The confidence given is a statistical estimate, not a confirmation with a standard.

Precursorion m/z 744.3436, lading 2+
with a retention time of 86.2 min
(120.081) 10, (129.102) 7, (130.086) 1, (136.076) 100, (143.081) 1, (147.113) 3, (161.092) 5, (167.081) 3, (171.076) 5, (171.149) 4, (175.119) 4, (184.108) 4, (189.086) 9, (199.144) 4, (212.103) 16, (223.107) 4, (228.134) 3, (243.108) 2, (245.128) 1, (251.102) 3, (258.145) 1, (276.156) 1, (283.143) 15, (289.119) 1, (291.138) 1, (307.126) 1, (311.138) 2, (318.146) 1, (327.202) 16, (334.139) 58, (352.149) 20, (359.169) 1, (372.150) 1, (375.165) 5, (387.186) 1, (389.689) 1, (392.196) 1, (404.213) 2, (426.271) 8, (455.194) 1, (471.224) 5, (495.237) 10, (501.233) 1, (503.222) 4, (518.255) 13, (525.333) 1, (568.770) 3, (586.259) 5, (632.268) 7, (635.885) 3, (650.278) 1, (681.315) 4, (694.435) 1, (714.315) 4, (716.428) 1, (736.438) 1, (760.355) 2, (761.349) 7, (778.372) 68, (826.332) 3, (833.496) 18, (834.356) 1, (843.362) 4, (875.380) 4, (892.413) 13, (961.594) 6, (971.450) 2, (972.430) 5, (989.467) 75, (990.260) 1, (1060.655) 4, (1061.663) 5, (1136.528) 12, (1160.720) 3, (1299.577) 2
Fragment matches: 147.113 = y_1, 276.156 = y_2, 404.213 = y_3, 518.255 = y_4, 681.315 = y_5, 778.372 = y_6, 389.689 = y_6^2+, 892.413 = y_7, 989.467 = y_8, 495.237 = y_8^2+, 1136.528 = y_9, 568.770 = y_9^2+, 189.086 = b_2, 352.149 = b_3, 129.102 = y_1-H2O, 130.086 = y_1-NH3, 258.145 = y_2-H2O, 387.186 = y_3-NH3, 501.233 = y_4-NH3, 760.355 = y_6-H2O, 761.349 = y_6-NH3, 875.380 = y_7-NH3, 971.450 = y_8-H2O, 972.430 = y_8-NH3, 171.076 = b_2-H2O, 334.139 = b_3-H2O, 161.092 = a_2, 184.108 = int(PN-CO), 212.103 = int(PN), 223.107 = int(SY-CO), 243.108 = int(NQ), 245.128 = int(FP), 251.102 = int(SY), 283.143 = int(YF-CO), 311.138 = int(YF), 359.169 = int(FPN), 372.150 = int(NQE), 375.165 = int(NPY), 503.222 = int(PYNQ), 586.259 = int(PNPYN), 632.268 = int(PYNQE), 714.315 = int(PNPYNQ), 120.081 = immonium F, 136.076 = immonium Y
Interpretation: TSYFPNPYNQEK - 0.99
Molecular formula: C68H94N16O22
Calculated monoisotopic mass: 1486.6729 Da
Precursor mass error: -0.1 ppm
Explained intensity: 82%
Backbone bonds with an ion: 10 of 11
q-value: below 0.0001
Order not shown by the fragments: T1-S2

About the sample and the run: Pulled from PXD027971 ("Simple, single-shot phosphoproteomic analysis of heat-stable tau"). Species in the dataset: Macaca mulatta and Rattus norvegicus. Experimental condition: material: dorsolateral prefrontal cortex; time: 7 years of age; age group: young; extract: heat-stable fraction, total lysate (unenriched). The proteins had been digested by trypsin. Spectrometer: Q Exactive.